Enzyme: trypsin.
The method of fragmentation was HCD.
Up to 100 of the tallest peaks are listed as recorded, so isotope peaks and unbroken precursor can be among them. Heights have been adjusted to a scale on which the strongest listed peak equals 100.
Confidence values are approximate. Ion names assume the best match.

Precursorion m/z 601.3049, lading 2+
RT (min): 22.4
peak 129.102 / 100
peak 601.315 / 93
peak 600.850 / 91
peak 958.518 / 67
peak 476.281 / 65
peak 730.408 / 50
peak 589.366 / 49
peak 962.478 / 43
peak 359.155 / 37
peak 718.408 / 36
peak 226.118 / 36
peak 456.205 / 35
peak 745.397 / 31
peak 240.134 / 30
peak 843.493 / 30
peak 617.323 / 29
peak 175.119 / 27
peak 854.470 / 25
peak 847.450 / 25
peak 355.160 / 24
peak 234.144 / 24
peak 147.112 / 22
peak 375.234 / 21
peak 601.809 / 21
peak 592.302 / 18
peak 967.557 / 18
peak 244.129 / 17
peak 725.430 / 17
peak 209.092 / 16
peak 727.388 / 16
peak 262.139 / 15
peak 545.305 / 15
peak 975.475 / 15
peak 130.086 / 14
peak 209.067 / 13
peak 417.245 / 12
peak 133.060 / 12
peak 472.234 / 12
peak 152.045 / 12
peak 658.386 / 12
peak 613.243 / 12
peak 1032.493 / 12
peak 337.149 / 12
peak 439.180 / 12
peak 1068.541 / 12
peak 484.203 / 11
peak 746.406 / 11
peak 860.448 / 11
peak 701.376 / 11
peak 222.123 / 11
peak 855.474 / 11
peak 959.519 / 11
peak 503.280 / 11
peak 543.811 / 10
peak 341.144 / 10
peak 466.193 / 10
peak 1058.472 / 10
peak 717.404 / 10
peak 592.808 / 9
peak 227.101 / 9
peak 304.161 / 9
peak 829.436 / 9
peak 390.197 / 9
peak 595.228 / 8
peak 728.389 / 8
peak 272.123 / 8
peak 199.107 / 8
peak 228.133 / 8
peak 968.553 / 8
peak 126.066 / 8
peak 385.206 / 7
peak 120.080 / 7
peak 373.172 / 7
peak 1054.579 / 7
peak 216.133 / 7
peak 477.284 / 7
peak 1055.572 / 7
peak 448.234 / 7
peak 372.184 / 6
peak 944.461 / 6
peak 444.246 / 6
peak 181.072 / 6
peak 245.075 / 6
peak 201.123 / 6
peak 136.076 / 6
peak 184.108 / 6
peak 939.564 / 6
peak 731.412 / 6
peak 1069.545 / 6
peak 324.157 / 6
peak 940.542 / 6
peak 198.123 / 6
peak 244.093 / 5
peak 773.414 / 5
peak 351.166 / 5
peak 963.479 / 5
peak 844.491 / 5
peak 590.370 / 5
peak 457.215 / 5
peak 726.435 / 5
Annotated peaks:
- y1, 175.12
- b2-H2O, 222.12
- b2, 240.13
- b3-H2O, 337.15
- b3, 355.16
- int. KDE, 373.17
- y3, 375.23
- a4, 456.21
- b4-H2O, 466.19
- y4, 476.28
- y4 M+1, 477.28
- b4, 484.20
- y5, 589.37
- y5 M+1, 590.37
- precursor-H2O²⁺, 592.30
- precursor-H2O²⁺ M+1, 592.81
- b5-H2O, 595.23
- b5, 613.24
- y6-NH3, 701.38
- y6, 718.41
- y7-H2O, 829.44
- y7, 847.45
- y8-H2O, 944.46
- y8, 962.48
- y8 M+1, 963.48
Peptide candidates: {"[Gln->pyro-Glu]-QKDEEITSLR": "99%"}
Modifications: cyclisation to pyroglutamate on the N-terminus
Chemical formula: C50H84N14O20
Calculated mass: 1200.5986 Da
Mass error: -2.8 ppm
Cleavages seen: 7 of 9
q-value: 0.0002